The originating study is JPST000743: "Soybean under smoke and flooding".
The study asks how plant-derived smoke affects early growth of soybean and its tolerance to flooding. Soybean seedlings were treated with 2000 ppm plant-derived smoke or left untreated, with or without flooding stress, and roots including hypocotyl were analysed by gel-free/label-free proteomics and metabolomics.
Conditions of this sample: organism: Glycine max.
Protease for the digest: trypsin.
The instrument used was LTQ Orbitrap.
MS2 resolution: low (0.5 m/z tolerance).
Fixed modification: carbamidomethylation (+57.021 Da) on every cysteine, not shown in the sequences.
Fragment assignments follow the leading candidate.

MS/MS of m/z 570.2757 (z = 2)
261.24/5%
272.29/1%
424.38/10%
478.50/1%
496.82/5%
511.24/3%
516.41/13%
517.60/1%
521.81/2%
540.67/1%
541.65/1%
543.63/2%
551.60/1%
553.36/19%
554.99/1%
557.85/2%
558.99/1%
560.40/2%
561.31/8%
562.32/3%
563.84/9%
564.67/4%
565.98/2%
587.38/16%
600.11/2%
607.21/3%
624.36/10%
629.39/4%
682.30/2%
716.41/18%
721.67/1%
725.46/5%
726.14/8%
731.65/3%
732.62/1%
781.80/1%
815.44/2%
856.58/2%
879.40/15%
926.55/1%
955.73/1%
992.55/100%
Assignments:
mz,ion
261.24,y2 +IE
424.38,y3 +Y
587.38,y4 +Y
553.36,b5
716.41,b6 +Y
879.40,b7 +Y
992.55,b8 +I
561.31,parent-H2O²⁺
Suggested sequence: LPNPMYYIE (very strong, 99%)
PTMs: none; Molecular formula: C54H78N10O15S; Monoisotopic mass: 1138.5369 Da; Backbone bonds with an ion: 4 of 8; Order not fixed by the main ion series: L1-M5